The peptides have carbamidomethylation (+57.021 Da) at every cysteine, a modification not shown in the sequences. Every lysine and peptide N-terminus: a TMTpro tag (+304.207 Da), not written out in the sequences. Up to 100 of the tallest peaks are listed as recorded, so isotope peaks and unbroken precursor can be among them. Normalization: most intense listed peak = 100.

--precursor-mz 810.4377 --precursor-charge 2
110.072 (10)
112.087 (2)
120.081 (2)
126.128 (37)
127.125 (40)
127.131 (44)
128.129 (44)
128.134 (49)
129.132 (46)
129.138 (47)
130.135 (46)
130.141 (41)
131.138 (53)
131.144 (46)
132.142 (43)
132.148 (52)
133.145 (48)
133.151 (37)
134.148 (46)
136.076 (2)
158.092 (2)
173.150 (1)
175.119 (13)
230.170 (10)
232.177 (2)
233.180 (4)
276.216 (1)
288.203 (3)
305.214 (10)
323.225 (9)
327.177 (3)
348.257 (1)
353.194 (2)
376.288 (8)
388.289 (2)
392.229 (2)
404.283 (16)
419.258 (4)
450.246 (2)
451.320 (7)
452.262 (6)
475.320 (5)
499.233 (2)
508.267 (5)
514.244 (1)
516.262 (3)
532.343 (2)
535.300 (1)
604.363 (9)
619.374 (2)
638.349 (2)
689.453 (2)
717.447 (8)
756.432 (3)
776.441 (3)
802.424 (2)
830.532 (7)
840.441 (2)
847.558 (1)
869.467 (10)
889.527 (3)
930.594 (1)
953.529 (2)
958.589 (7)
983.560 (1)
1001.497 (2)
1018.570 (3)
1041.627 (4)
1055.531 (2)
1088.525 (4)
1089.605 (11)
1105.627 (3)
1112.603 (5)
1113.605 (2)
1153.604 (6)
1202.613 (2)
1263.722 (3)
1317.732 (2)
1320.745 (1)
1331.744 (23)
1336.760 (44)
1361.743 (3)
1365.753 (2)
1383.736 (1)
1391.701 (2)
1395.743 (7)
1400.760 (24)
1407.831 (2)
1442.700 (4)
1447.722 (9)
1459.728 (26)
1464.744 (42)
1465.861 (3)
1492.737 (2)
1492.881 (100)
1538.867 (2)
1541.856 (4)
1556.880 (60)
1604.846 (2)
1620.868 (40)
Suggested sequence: NLSHNLEFWR
ID confidence: good
Next best: nothing close
Modified residues: only the fixed ones | Elemental formula: C68[13C]7H111N19[15N]2O19 | Calculated monoisotopic mass: 1618.8541 Da | Mass error: +4.2 ppm | Explained intensity: 57% | Protein: GDP-L-fucose synthase (TSTA3, A0A9F2RDT7) | Residues: 110-119 | Species: Python bivittatus | Observed mass: 1618.861 Da
Labelled peaks:
m/z 110.07: H immonium
m/z 112.09: R-17 immonium
m/z 120.08: F immonium
m/z 126.13: reporter ion
m/z 127.13: reporter ion
m/z 127.13: reporter ion
m/z 128.13: reporter ion
m/z 128.13: reporter ion
m/z 129.13: reporter ion
m/z 129.14: reporter ion
m/z 130.14: reporter ion
m/z 130.14: reporter ion
m/z 131.14: reporter ion
m/z 131.14: reporter ion
m/z 132.14: reporter ion
m/z 132.15: reporter ion
m/z 133.15: reporter ion
m/z 133.15: reporter ion
m/z 134.15: reporter ion
m/z 158.09: y1-17
m/z 175.12: y1
m/z 305.21: intact tag
m/z 419.26: b1
m/z 508.27: y3
m/z 532.34: b2
m/z 619.37: b3
m/z 756.43: b4
m/z 983.56: b6
m/z 1001.50: y7
m/z 1088.53: y8
m/z 1112.60: b7
m/z 1113.61: b7 M+1

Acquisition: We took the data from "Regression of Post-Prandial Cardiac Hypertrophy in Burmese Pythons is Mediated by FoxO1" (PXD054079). Species sampled: Python bivittatus. Experimental condition: material: heart ventricle tissue; mixed: pooled feeding timepoints (TMT multiplex). Digestion of the proteins employed trypsin. The measurements were made on Q Exactive HF-X. Where isotope peaks gave a fragment's charge, it was converted to its singly charged m/z.